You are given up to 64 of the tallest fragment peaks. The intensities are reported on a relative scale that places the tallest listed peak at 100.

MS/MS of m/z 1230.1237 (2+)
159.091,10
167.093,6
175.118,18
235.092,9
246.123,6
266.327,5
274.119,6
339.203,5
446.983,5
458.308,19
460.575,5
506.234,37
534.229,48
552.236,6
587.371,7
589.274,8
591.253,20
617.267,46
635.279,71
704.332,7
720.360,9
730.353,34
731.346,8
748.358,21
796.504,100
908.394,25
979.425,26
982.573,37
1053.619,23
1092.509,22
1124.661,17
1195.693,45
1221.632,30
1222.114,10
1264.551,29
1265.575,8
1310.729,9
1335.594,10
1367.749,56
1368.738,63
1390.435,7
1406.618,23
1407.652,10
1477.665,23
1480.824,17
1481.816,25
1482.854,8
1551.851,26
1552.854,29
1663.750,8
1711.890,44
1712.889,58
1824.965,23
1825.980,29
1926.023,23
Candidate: [-17.0265]-QVEGHTIC[+57.0215]ALGDAAAWPIQGLIR
Conf.: 99%
Not ruled out: none
Elemental formula: C109H171N31O32S
Calculated mass: 2458.2427 Da
Precursor mass error: -4.0 ppm
Explained intensity: 84%
Backbone bonds with an ion: 14 of 22
Species: Ruegeria pomeroyi
Identified fragments: 159.091 [immonium W], 175.118 [y1], 274.119 [IC[+57.0215] internal], 339.203 [PIQ internal], 458.308 [y4], 506.234 [a5], 534.229 [b5], 617.267 [b6-H2O], 635.279 [b6], 730.353 [b7-H2O], 731.346 [b7-NH3], 748.358 [b7], 796.504 [y7], 908.394 [b8], 979.425 [b9], 982.573 [y8], 1053.619 [y9], 1092.509 [b10], 1124.661 [y10], 1195.693 [y11], 1221.632 [p-NH3++], 1264.551 [b12], 1310.729 [y12], 1335.594 [b13], 1367.749 [y13], 1406.618 [b14], 1477.665 [b15], 1480.824 [y14], 1481.816 [y14 13C], 1551.851 [y15], 1552.854 [y15 13C], 1663.750 [b16], 1711.890 [y16], 1712.889 [y16 13C], 1824.965 [y17], 1825.980 [y17 13C], 1926.023 [y18]

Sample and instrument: Species in the dataset: Alteromonas macleodii and Ruegeria pomeroyi DSS-3. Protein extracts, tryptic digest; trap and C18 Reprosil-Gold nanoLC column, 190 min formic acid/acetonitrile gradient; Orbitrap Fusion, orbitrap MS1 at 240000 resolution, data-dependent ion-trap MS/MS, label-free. Recorded for this sample: strain: DSS-3; material: cells; medium: acetate. Digestion of the proteins employed trypsin. Instrument of acquisition: Orbitrap Fusion.